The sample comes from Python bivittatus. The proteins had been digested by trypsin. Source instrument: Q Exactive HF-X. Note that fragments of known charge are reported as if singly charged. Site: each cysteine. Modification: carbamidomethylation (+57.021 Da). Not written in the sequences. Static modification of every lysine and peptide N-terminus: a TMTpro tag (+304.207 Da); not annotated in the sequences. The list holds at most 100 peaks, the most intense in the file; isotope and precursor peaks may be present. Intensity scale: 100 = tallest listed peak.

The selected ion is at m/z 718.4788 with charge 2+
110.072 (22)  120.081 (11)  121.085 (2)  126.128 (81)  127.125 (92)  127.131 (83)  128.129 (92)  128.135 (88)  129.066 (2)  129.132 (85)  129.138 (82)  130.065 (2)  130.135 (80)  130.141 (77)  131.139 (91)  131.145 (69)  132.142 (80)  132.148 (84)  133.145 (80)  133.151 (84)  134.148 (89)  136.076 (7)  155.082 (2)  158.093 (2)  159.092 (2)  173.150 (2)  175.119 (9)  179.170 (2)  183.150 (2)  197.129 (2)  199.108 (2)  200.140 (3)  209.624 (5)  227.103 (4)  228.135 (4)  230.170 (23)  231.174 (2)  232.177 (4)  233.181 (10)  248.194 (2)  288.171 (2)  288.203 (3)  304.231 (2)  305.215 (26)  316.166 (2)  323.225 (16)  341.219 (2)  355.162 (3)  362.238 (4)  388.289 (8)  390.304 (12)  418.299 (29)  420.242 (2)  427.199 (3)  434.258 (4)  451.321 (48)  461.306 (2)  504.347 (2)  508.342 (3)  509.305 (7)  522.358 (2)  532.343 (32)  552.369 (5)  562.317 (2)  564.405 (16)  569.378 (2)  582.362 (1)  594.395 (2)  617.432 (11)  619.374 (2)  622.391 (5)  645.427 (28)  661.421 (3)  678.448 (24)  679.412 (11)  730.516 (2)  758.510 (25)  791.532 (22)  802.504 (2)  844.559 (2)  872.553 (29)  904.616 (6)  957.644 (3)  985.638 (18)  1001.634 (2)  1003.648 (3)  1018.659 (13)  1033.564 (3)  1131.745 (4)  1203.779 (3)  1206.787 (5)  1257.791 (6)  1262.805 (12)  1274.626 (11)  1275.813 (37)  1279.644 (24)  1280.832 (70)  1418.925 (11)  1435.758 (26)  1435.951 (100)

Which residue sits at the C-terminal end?
Lysine (K).

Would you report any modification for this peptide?
None to report.

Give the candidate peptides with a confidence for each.
LNILNIK (prob. 0.90); INLINLK (prob. 0.10)
Mass alone cannot separate the I and L versions.

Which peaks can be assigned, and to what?
126.128,tag reporter
127.125,tag reporter
127.131,tag reporter
128.129,tag reporter
128.135,tag reporter
129.132,tag reporter
129.138,tag reporter
130.135,tag reporter
130.141,tag reporter
131.139,tag reporter
131.145,tag reporter
132.142,tag reporter
132.148,tag reporter
133.145,tag reporter
133.151,tag reporter
134.148,tag reporter
305.215,cleaved tag
341.219,NIL internal
390.304,a1
418.299,b1
451.321,y1
504.347,a2
532.343,b2
564.405,y2
617.432,a3
645.427,b3
661.421,y3-NH3
678.448,y3
730.516,a4
758.510,b4
791.532,y4
844.559,a5
872.553,b5
904.616,y5
957.644,a6
985.638,b6
1001.634,y6-NH3
1018.659,y6
1435.951,parent

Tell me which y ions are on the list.
y1, y2, y3, y4, y5 and y6.

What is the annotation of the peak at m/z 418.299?
Peak at m/z 418.299, assigned b1: the first residue (L), charge 1+.

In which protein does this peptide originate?
Utrophin isoform X1 (UTRN, A0A9F3QUL7), residues 2203 to 2209; the same sequence is also encoded elsewhere (other genes: 1).

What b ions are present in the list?
b1, b2, b3, b4, b5 and b6.